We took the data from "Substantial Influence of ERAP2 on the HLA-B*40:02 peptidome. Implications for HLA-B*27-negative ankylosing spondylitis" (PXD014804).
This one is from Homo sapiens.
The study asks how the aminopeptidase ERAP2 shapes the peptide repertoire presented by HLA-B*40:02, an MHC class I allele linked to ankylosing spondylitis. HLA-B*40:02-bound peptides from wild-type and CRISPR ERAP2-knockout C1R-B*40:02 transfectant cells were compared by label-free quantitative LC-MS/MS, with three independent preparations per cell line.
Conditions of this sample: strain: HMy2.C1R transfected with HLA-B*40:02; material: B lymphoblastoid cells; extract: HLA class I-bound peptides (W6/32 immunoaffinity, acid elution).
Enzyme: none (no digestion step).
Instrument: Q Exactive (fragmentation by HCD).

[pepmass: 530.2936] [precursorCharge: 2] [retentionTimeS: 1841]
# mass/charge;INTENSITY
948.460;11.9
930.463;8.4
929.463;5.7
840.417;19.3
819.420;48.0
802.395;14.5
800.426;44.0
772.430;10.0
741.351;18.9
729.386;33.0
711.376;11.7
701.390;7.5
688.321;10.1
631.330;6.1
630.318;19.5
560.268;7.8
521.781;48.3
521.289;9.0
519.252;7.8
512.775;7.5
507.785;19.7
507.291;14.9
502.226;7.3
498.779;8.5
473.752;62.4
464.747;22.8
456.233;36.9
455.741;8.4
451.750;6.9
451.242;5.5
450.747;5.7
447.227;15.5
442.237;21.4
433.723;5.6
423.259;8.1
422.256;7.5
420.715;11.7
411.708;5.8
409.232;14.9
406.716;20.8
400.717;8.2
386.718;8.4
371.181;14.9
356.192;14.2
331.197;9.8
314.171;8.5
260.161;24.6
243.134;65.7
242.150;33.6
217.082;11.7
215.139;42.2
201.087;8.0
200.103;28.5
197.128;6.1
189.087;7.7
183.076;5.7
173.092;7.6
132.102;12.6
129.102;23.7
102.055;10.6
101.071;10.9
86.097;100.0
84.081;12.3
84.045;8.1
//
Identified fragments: y1 132.102; y2 260.161; y3 331.197; y7 2+ 422.256; b2 217.082; b4 502.226; b5 630.318; b6 729.386; b7 800.426; b7 2+ 400.717; b8 2+ 464.747; y2-H2O 242.150; y2-NH3 243.134; y3-NH3 314.171; b6-H2O 711.376; b6-H2O 2+ 356.192; b8-H2O 2+ 455.741; b8-NH3 2+ 456.233; a2 189.087; a6 701.390; a7 772.430; parent-H2O 2+ 521.289; parent-NH3 2+ 521.781; int AQ 200.103; immonium E-H2O 84.045; immonium K-NH3 84.081; immonium L/I 86.097; immonium Q 101.071; immonium E 102.055
Peptide: SEREKVAQL
Reliability: near certain
Lower-ranked matches: nothing close
Molecular formula: C44H78N14O16; Intensity explained: 55%; Bond coverage: 6 of 8; Taxon: Homo sapiens; Observed mass: 1058.573 Da; Order taken from the database: S1-E2, R3-E4